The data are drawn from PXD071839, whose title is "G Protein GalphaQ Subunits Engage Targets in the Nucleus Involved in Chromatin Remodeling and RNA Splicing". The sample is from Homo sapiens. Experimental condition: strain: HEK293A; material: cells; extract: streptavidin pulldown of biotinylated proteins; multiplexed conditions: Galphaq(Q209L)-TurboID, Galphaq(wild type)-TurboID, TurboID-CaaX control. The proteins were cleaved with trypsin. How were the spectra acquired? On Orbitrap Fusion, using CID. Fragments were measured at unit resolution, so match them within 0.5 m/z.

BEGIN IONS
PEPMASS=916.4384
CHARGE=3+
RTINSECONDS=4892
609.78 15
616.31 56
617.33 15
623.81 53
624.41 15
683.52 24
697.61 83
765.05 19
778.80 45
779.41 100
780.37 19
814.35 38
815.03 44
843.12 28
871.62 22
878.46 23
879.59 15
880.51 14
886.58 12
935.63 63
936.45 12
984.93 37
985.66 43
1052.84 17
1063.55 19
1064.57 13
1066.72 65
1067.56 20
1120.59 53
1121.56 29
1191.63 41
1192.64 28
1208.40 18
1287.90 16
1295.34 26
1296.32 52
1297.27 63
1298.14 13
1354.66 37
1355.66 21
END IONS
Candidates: {"(+304.21)-TREEEC(+57.02)HFYAGGQVYPGEASR": 0.99}
Elemental formula: C112[13C]7H176N32[15N]2O39S
Protein match: Peroxiredoxin-4 (PRDX4, Q13162)
Taxon: Homo sapiens
Measured neutral mass: 2746.293 Da
Identified fragments:
616.31: y6
617.33: y6 iso1
623.81: b7^2+
697.61: b8^2+
778.80: b9^2+
779.41: y7
780.37: y7 iso1
814.35: b10^2+
843.12: b11^2+
871.62: b12^2+
878.46: y8
879.59: y8 iso1
935.63: b13^2+
984.93: b14^2+
1063.55: y10
1064.57: y10 iso1
1066.72: b15^2+
1120.59: y11
1121.56: y11 iso1
1191.63: y12
1192.64: y12 iso1
1208.40: b18^2+
1354.66: y13
1355.66: y13 iso1